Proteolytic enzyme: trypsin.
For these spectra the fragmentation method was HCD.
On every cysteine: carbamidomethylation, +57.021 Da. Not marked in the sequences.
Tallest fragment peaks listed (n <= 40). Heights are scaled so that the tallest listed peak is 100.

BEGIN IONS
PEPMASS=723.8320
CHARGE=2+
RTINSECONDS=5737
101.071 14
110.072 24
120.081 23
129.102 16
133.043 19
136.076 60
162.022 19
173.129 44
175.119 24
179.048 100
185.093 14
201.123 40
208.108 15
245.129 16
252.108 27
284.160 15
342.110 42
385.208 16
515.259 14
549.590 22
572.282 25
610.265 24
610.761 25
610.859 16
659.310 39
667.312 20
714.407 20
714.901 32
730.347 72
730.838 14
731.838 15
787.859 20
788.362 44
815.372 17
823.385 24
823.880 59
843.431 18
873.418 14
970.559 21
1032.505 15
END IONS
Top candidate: TVTTPFVNGTSYC
Confidence: 0.80
Also possible: anything else 0.20
Fragment assignments: 120.081 [imm(F)], 133.043 [imm(C(cam))], 136.076 [imm(Y)], 173.129 [a2], 179.048 [y1], 201.123 [b2], 284.160 [b3-H2O], 342.110 [y2], 385.208 [b4-H2O], 515.259 [int(PFVNG)], 843.431 [b8-NH3]